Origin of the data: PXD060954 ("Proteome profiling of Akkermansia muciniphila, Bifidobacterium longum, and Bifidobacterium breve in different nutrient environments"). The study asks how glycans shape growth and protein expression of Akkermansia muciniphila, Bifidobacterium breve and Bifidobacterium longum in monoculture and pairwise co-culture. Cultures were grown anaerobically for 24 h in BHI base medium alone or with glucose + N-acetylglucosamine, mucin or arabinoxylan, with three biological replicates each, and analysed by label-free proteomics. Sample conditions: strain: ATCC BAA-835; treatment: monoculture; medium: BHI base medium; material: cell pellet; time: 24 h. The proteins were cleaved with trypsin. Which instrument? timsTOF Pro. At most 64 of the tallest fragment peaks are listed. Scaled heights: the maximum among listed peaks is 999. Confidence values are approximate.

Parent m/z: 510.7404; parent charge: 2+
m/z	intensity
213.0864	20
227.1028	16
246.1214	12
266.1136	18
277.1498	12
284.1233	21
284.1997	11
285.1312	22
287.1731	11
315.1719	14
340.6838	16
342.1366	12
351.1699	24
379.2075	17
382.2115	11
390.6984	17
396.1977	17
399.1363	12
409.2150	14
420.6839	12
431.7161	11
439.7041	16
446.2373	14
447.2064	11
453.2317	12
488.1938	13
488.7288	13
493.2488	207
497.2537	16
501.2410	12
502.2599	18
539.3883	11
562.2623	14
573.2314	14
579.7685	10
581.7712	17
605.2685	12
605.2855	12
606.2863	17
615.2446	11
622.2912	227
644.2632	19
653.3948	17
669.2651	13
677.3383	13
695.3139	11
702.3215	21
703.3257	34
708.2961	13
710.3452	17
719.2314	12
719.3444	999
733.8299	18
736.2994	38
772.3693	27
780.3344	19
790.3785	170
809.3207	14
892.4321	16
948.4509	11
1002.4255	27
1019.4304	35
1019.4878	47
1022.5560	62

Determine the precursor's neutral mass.
That works out to 1019.466 Da: (m/z − 1.00728) × 2.

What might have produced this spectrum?
ETAPENFGR 99%

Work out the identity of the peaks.
213.0864 b2-H2O
227.1028 int. PE
284.1233 b3-H2O
351.1699 y6-H2O^2
379.2075 y3
493.2488 y4
605.2685 y5-NH3
622.2912 y5
702.3215 y6-NH3
719.3444 y6
772.3693 y7-H2O
790.3785 y7

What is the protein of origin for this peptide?
Putative ferredoxin (Amuc_1922, B2UNL9), residues 30 to 38.

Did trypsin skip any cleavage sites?
No missed cleavages.